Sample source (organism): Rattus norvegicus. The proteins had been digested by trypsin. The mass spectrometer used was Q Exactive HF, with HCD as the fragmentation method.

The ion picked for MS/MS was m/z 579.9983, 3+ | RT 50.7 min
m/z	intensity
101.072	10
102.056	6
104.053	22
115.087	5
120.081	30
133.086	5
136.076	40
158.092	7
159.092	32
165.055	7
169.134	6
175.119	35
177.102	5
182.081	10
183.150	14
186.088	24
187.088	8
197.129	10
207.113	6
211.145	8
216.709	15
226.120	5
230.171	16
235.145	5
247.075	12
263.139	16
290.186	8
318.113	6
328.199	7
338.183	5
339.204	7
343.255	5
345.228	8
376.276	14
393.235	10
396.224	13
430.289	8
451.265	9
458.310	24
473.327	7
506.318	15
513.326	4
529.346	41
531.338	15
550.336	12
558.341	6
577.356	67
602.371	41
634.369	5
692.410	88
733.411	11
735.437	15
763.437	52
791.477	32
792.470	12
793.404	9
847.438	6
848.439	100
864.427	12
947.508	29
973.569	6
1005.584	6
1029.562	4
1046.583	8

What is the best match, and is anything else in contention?
1. [TMT6plex]-TVTAMDVVYALK[Acetyl]R, probability 90%

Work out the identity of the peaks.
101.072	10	?
102.056	6	?
104.053	22	immonium M
115.087	5	?
120.081	30	?
133.086	5	?
136.076	40	immonium Y
158.092	7	y1-NH3
159.092	32	?
165.055	7	?
169.134	6	?
175.119	35	y1
177.102	5	?
182.081	10	?
183.150	14	?
186.088	24	?
187.088	8	?
197.129	10	?
207.113	6	?
211.145	8	?
216.709	15	?
226.120	5	?
230.171	16	intact tag
235.145	5	int VY-CO
247.075	12	int MD
263.139	16	int VY
290.186	8	?
318.113	6	int AMD
328.199	7	y2-NH3
338.183	5	?
339.204	7	?
343.255	5	?
345.228	8	y2
376.276	14	?
393.235	10	?
396.224	13	?
430.289	8	b2
451.265	9	?
458.310	24	y3
473.327	7	?
506.318	15	?
513.326	4	b3-H2O
529.346	41	y4
531.338	15	b3
550.336	12	?
558.341	6	?
577.356	67	?
602.371	41	b4
634.369	5	?
692.410	88	y5
733.411	11	b5
735.437	15	?
763.437	52	?
791.477	32	y6
792.470	12	?
793.404	9	?
847.438	6	?
848.439	100	b6
864.427	12	?
947.508	29	b7
973.569	6	?
1005.584	6	y8
1029.562	4	?
1046.583	8	b8

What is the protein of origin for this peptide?
Histone H4 (H4c2, P62804), residues 81 to 93.

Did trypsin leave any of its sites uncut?
No site was missed.

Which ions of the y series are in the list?
y1, y2, y3, y4, y5, y6 and y8.

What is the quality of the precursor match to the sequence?
We calculate m/z 579.9972, so the error is +1.9 ppm.